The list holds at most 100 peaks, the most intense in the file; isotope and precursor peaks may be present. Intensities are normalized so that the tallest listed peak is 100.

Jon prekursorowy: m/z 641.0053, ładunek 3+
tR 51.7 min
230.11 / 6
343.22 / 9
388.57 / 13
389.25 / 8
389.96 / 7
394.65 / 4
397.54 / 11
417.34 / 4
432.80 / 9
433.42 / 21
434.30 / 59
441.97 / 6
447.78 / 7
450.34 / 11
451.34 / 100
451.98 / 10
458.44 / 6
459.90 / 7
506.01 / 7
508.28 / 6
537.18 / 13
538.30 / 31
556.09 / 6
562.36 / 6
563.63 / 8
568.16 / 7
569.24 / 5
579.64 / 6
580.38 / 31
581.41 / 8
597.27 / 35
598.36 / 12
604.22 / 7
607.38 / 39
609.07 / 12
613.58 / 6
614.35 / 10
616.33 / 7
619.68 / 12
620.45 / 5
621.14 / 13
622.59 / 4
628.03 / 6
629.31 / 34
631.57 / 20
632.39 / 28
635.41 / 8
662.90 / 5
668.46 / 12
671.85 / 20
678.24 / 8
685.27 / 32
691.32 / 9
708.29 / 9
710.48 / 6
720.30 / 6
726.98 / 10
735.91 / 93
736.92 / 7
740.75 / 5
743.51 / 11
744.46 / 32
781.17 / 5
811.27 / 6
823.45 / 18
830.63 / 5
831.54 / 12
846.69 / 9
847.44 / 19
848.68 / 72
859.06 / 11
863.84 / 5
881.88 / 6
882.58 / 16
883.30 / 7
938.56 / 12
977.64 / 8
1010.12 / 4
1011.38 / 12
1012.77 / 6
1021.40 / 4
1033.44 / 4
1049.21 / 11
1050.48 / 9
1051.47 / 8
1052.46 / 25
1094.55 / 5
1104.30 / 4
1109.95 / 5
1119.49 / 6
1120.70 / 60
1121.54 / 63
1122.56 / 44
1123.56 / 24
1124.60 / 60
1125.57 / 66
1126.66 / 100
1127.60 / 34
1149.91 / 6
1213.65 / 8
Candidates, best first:
#1 [+304.2071]-YEITAEDSQEK[+304.2071] | very high
Monoisotopic mass: 1919.9973 Da | Explained intensity: 31% | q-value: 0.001 | Source protein: Phosphorylated adapter RNA export protein (PHAX, Q9H814) | Position in protein: 219-229 | Species: Homo sapiens | Neutral mass: 1919.994 Da | Residues the ladder does not order: Y1-E2
What each peak is:
432.80,b5-H2O++
441.97,b5++
451.34,y1
556.09,y7++
562.36,y2-H2O
580.38,y2
581.41,y2 isotope
597.27,b2
598.36,b2 isotope
607.38,b8++
691.32,y3-NH3
708.29,y3
710.48,b3
735.91,b10++
882.58,b5
1011.38,b6
1126.66,b7
1127.60,b7 isotope
1213.65,b8

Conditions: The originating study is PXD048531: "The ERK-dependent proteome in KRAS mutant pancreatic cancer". This one is from Homo sapiens. Recorded for this sample: material: cultured cells; health: pancreatic ductal adenocarcinoma (KRAS mutant); extract: total peptides (global proteome); multiplexed conditions: SCH772984 1 uM vs vehicle (DMSO), 1 h and 24 h; fraction: 8. The digestion used trypsin. Acquisition details: instrument Orbitrap Fusion Lumos, fragmentation CID. Fragments were measured at unit resolution, so match them within 0.5 m/z.